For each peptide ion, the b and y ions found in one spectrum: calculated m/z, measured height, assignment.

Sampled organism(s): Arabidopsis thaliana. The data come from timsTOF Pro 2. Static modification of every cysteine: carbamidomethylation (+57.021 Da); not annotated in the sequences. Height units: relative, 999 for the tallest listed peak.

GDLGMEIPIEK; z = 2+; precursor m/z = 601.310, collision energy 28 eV
mz=286.1397 int=455 [b3]
mz=389.2395 int=999 [y3]
mz=474.2017 int=772 [b5]
mz=486.2922 int=910 [y4]
mz=603.2443 int=673 [b6]
mz=728.4189 int=841 [y6]
mz=859.4594 int=594 [y7]
mz=916.4808 int=979 [y8]

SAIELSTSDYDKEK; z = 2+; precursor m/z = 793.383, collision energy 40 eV
mz=272.1605 int=807 [b3]
mz=401.2031 int=999 [b4]
mz=514.2871 int=269 [b5]
mz=519.2773 int=853 [y4]
mz=682.3406 int=753 [y5]
mz=884.3996 int=546 [y7]
mz=985.4473 int=353 [y8]
mz=1072.4794 int=792 [y9]
mz=1185.5634 int=315 [y10]
mz=1314.6060 int=461 [y11]

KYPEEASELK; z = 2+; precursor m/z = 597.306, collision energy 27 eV
mz=292.1656 int=899 [b2]
mz=476.2715 int=431 [y4]
mz=547.3086 int=568 [y5]
mz=676.3512 int=100 [y6]
mz=805.3938 int=999 [y7]
mz=902.4465 int=710 [y8]
mz=934.4153 int=363 [b8]
mz=1047.4993 int=762 [b9]
mz=1065.5099 int=337 [y9]

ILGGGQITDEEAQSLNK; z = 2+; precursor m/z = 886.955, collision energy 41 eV
mz=341.2183 int=495 [b4]
mz=374.2398 int=999 [y3]
mz=461.2718 int=479 [y4]
mz=526.2984 int=471 [b6]
mz=639.3824 int=553 [b7]
mz=660.3675 int=248 [y6]
mz=740.4301 int=149 [b8]
mz=789.4101 int=652 [y7]
mz=1134.5273 int=165 [y10]
mz=1184.5793 int=74 [b12]
mz=1247.6113 int=471 [y11]
mz=1312.6379 int=83 [b13]

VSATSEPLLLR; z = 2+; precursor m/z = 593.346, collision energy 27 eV
mz=611.4239 int=999 [y5]
mz=740.4665 int=731 [y6]
mz=827.4985 int=608 [y7]
mz=928.5462 int=818 [y8]
mz=999.5833 int=536 [y9]
mz=1011.5721 int=528 [b10]

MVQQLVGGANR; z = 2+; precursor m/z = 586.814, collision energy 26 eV
mz=359.1747 int=602 [b3]
mz=360.1990 int=348 [y3]
mz=417.2205 int=388 [y4]
mz=474.2419 int=676 [y5]
mz=487.2333 int=166 [b4]
mz=573.3104 int=999 [y6]
mz=600.3174 int=384 [b5]
mz=686.3944 int=388 [y7]
mz=699.3858 int=271 [b6]
mz=756.4073 int=368 [b7]
mz=814.4530 int=530 [y8]
mz=942.5115 int=307 [y9]
mz=1041.5800 int=239 [y10]

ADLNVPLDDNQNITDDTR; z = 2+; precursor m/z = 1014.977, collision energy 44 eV
mz=506.2205 int=784 [y4]
mz=513.2667 int=999 [b5]
mz=607.2682 int=740 [y5]
mz=723.4036 int=810 [b7]
mz=1191.5237 int=818 [y10]
mz=1419.6346 int=77 [y12]
mz=1516.6874 int=422 [y13]

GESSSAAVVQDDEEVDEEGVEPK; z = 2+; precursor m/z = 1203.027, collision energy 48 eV
mz=244.1656 int=983 [y2]
mz=529.2980 int=559 [y5]
mz=590.2416 int=999 [b7]
mz=658.3406 int=767 [y6]
mz=787.3832 int=352 [y7]
mz=788.3785 int=184 [b9]
mz=902.4102 int=471 [y8]
mz=1001.4786 int=256 [y9]
mz=1146.4910 int=368 [b12]
mz=1618.6715 int=384 [b16]

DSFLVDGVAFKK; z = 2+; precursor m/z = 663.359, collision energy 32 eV
mz=350.1347 int=957 [b3]
mz=422.2762 int=999 [y3]
mz=463.2187 int=70 [b4]
mz=493.3133 int=732 [y4]
mz=562.2871 int=514 [b5]
mz=592.3817 int=837 [y5]
mz=649.4032 int=373 [y6]
mz=677.3141 int=267 [b6]
mz=764.4301 int=584 [y7]
mz=833.4039 int=289 [b8]
mz=863.4985 int=851 [y8]
mz=976.5826 int=457 [y9]
mz=1123.6510 int=225 [y10]

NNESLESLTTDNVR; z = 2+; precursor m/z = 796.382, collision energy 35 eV
mz=604.3049 int=487 [y5]
mz=705.3526 int=235 [y6]
mz=774.3264 int=999 [b7]
mz=818.4366 int=565 [y7]
mz=905.4687 int=78 [y8]
mz=988.4582 int=408 [b9]
mz=1034.5112 int=226 [y9]
mz=1234.6273 int=460 [y11]

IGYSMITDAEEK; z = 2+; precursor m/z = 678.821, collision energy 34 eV
mz=276.1554 int=87 [y2]
mz=421.2082 int=637 [b4]
mz=476.2351 int=944 [y4]
mz=591.2620 int=850 [y5]
mz=665.3327 int=409 [b6]
mz=692.3098 int=999 [y6]
mz=805.3938 int=71 [y7]
mz=881.4073 int=464 [b8]
mz=936.4343 int=637 [y8]
mz=1023.4663 int=189 [y9]
mz=1186.5297 int=716 [y10]
mz=1243.5511 int=653 [y11]

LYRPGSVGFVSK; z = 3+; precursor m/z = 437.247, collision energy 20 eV
mz=333.2133 int=661 [y3]
mz=415.7296 int=851 [b8^2+]
mz=433.2558 int=122 [b3]
mz=517.2931 int=742 [y10^2+]
mz=587.3300 int=344 [b5]
mz=598.8248 int=999 [y11^2+]
mz=674.3621 int=830 [b6]

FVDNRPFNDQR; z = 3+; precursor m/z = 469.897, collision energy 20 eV
mz=247.1441 int=745 [b2]
mz=303.1775 int=563 [y2]
mz=523.7599 int=999 [y8^2+]
mz=532.2474 int=209 [y4]
mz=581.2734 int=681 [y9^2+]
mz=630.8076 int=890 [y10^2+]
mz=632.3151 int=554 [b5]
mz=679.3158 int=863 [y5]
mz=776.3686 int=917 [y6]

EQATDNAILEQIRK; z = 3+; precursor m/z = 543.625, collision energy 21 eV
mz=272.6819 int=655 [y4^2+]
mz=485.8058 int=247 [y8^2+]
mz=542.8273 int=554 [y9^2+]
mz=544.3566 int=372 [y4]
mz=600.3408 int=505 [y10^2+]
mz=650.8646 int=429 [y11^2+]
mz=673.3992 int=473 [y5]
mz=686.3832 int=999 [y12^2+]
mz=786.4832 int=279 [y6]
mz=899.5673 int=396 [y7]
mz=1199.6743 int=166 [y10]